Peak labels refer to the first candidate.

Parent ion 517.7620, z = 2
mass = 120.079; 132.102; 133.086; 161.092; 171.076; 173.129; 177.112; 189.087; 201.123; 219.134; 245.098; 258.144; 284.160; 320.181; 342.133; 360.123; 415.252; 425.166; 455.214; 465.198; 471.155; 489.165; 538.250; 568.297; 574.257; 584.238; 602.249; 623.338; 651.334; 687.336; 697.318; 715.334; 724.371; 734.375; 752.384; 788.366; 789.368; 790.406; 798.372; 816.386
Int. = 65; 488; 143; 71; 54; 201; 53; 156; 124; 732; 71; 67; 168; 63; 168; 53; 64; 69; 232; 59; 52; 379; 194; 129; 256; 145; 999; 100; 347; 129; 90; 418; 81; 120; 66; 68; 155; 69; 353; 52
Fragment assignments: 132.10 y1; 219.13 y2; 320.18 y3; 245.10 b2; 360.12 b3; 489.17 b4; 602.25 b5; 715.33 b6; 816.39 b7; 201.12 y2-H2O; 415.25 y4-H2O; 425.17 b4-CH4SO; 471.16 b4-H2O; 538.25 b5-CH4SO; 584.24 b5-H2O; 651.33 b6-CH4SO; 697.32 b6-H2O; 752.38 b7-CH4SO; 798.37 b7-H2O; 574.26 a5; 687.34 a6; 161.09 TS-CO internal; 171.08 TS-H2O internal; 189.09 TS internal; 342.13 PDE internal; 455.21 PDEL internal; 568.30 PDELL internal
Putative peptide: M(ox)PDELLTSL, probability 99%
Molecular formula: C44H75N9O17S
Theoretical neutral mass: 1033.5002 Da
Explained intensity: 82%
Source protein: CASP8-associated protein 2 (CASP8AP2, Q9UKL3)
Protein positions: 1561-1569
Protein's organism: Homo sapiens
Measured neutral mass: 1033.509 Da
Order taken from the database: M1-P2

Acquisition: The sample is from Homo sapiens. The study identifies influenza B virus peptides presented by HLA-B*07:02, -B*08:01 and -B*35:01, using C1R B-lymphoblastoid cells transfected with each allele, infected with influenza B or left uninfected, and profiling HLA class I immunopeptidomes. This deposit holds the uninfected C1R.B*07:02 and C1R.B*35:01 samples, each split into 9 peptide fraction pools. Sample details: strain: C1R.B*35:01; material: B-lymphoblastoid cells; genotype: transfected with HLA-B*35:01; treatment: uninfected; extract: HLA class I peptides immunopurified with W6/32 antibody; fraction: pool 2. Enzyme: none (no digestion step). Data acquired on Q Exactive.